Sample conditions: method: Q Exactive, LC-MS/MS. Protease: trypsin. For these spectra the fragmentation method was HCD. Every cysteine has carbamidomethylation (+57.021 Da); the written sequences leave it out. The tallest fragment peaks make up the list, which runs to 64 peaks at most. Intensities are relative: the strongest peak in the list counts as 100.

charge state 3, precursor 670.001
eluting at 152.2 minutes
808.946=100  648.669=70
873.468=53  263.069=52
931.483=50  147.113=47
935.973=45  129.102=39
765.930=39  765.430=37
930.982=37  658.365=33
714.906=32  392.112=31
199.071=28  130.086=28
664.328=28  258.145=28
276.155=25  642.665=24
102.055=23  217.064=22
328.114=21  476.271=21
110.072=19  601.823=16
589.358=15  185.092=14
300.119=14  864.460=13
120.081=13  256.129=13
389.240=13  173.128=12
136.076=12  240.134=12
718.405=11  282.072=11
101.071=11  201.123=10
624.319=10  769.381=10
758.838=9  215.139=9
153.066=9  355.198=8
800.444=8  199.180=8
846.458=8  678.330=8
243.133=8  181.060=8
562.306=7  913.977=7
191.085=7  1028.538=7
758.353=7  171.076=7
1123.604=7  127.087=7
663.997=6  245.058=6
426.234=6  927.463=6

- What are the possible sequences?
  1) M[Oxidation]DESTLLREAQELSLEK: 0.99

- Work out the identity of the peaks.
  imm Q 101.071 | imm E 102.055 | y1-H2O+ 129.102 | y1-NH3+ 130.086 | y1+ 147.113 | internal LS-CO 173.128 | b2-CH4SO+ 199.071 | internal LS 201.123 | internal TL 215.139 | internal EL 243.133 | b2-H2O+ 245.058 | y2-H2O+ 258.145 | b2+ 263.069 | y2+ 276.155 | b3-CH4SO+ 328.114 | y3+ 389.240 | b3+ 392.112 | y4+ 476.271 | y5+ 589.358 | y10++ 601.823 | p-CH4SO+++ 648.669 | y11++ 658.365 | p-H2O+++ 663.997 | p-NH3+++ 664.328 | y12++ 714.906 | y6+ 718.405 | b13-NH3++ 758.353 | y13++ 765.430 | y13++ isotope 765.930 | y14++ 808.946 | y7+ 846.458 | y15-H2O++ 864.460 | y15++ 873.468 | y16++ 930.982 | y16++ isotope 931.483

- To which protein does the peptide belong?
  TraB domain-containing protein (TRABD, Q9H4I3), residues 117 to 133.

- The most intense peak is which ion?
  Ion y14++ is the peak at m/z 808.946: the last 14 residues (STLLREAQELSLEK), charge 2+.

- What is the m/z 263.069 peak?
  m/z 263.069 is b2+: the first 2 residues (MD), charge 1+.

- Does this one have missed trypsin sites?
  1, namely after R8.